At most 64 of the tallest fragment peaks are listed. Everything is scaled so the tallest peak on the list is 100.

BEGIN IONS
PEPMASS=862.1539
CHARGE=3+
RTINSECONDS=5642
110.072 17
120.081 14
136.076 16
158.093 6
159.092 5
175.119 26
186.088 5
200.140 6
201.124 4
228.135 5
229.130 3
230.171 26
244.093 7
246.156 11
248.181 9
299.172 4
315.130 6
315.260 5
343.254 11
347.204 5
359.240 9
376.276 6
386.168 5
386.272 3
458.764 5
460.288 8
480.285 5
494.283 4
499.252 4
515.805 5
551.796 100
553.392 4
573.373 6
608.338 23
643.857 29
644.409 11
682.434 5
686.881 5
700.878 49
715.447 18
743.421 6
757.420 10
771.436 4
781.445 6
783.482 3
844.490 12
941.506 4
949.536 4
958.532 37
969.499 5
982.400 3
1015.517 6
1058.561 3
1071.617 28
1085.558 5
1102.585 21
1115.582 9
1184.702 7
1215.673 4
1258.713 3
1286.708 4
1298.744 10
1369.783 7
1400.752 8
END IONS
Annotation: y1 = 175.119; y2 = 246.156; y3 = 347.204; y4 = 460.288; y5 = 573.373; y6 = 644.409; y7 = 715.447; y8 = 844.490; y9 = 958.532; y10 = 1071.617; y11 = 1184.702; y12 = 1298.744; y13 = 1369.783; b1 = 386.272; b7^2 = 458.764; b8^2 = 494.283; b9 = 1102.585; b9^2 = 551.796; b10 = 1215.673; b10^2 = 608.338; b11 = 1286.708; b11^2 = 643.857; b12 = 1400.752; b12^2 = 700.878; b13^2 = 757.420; y1-NH3 = 158.093; y2-NH3 = 229.130; y9-NH3 = 941.506; b5-NH3 = 771.436; b9-NH3 = 1085.558; a11 = 1258.713; int AN = 186.088; int NL-CO = 200.140; int NL = 228.135; int NE = 244.093; int LAN = 299.172; int NEA = 315.130; int NEAA = 386.168; imm. F = 120.081; tag ion = 230.171
Likeliest peptide: (+229.16)-RTPGFAGADLANLLNEAAILTAR - almost certain
Molecular formula: C111[13C]4H191N32[15N]O34 | Precursor error: +2.4 ppm | From protein: ATP-dependent zinc metalloprotease FtsH (ftsH, Q31PP7) | Residues: 374-396 | Protein's organism: Synechococcus elongatus | Residues whose order the peaks leave open: T2-G7
Probable second peptide in the scan: (+229.16)-FAYGLPAYYIIAPSEASANLAR (3+), giving y3 = 359.240; b5 = 781.445; b7 = 949.536; y10 = 1015.517

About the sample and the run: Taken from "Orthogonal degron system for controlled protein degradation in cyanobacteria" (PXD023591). The biological material was derived from Synechococcus elongatus PCC 7942 = FACHB-805. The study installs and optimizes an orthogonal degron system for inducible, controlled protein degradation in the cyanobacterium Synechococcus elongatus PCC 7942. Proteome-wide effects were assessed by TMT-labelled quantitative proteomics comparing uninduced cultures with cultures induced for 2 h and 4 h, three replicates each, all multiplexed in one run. Conditions of this sample: strain: PCC 7942; method: TMT labelling, nanoLC-MS/MS Q Exactive HF-X, HCD DDA; mixed conditions: uninduced, 2 h induced, 4 h induced degron system (3 replicates each). Protein digestion was performed with trypsin.